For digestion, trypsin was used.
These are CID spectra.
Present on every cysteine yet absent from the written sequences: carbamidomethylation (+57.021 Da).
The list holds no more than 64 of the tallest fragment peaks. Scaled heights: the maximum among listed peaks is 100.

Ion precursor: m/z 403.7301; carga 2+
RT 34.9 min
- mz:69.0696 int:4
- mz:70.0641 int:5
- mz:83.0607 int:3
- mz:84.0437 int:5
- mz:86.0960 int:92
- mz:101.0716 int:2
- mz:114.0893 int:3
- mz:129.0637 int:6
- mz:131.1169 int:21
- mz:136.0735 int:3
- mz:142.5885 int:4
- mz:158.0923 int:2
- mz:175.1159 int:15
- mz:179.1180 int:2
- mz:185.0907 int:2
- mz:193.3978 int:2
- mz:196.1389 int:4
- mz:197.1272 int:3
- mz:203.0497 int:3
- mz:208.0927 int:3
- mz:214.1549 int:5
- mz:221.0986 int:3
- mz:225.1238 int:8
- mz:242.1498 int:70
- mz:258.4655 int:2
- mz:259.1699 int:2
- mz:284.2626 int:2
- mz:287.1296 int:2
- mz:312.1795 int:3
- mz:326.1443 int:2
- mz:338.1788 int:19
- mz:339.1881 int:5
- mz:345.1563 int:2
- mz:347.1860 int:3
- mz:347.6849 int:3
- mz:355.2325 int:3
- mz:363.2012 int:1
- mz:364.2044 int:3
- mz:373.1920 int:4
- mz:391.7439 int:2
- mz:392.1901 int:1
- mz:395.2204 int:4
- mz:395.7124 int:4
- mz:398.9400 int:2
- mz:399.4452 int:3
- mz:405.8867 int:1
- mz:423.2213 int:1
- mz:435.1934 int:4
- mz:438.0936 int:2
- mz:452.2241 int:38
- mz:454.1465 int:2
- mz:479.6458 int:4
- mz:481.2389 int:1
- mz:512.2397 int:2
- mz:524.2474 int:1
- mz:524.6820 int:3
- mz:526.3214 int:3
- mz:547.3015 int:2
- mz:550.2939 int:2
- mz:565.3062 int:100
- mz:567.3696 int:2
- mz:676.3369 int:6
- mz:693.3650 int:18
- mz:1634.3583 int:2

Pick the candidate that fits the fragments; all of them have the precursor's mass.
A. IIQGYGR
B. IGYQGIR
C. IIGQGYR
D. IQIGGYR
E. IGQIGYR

Choice D, IQIGGYR.

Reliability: 99%
Labelled peaks: {"175.1159": "y1+", "338.1788": "y2+", "452.2241": "y4+", "565.3062": "y5+", "693.3650": "y6+", "347.1860": "y6++", "242.1498": "b2+", "355.2325": "b3+", "158.0923": "y1-NH3+", "435.1934": "y4-NH3+", "676.3369": "y6-NH3+", "225.1238": "b2-NH3+", "214.1549": "a2+", "84.0437": "imm Q-NH3", "86.0960": "imm L/I", "101.0716": "imm Q", "136.0735": "imm Y"}